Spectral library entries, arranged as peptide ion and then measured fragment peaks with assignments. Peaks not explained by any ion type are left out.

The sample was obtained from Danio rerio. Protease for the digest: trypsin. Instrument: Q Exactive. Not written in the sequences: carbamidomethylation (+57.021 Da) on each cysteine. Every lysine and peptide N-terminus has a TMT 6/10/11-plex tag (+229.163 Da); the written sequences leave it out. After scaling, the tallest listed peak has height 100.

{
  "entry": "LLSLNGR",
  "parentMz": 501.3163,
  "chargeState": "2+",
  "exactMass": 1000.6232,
  "mz_array": [112.0873, 158.0925, 175.1191, 215.1143, 230.1703, 232.1401, 315.2596, 329.1572, 343.2543, 346.1830, 456.3383, 515.3765, 525.3604, 543.3704, 546.2996, 628.4592, 638.4448, 656.4531, 659.3843, 770.4955],
  "intensity_array": [9, 15, 28, 5, 100, 5, 15, 8, 23, 3, 18, 5, 10, 34, 7, 3, 3, 5, 13, 4],
  "ion": ["R-NH3 immonium", "y1-NH3", "y1", "y2-NH3", "cleaved tag", "y2", "a1", "y3-NH3", "b1", "y3", "b2", "a3", "b3-H2O", "b3", "y5", "a4", "b4-H2O", "b4", "y6", "b5"]
}
Reliability: 98%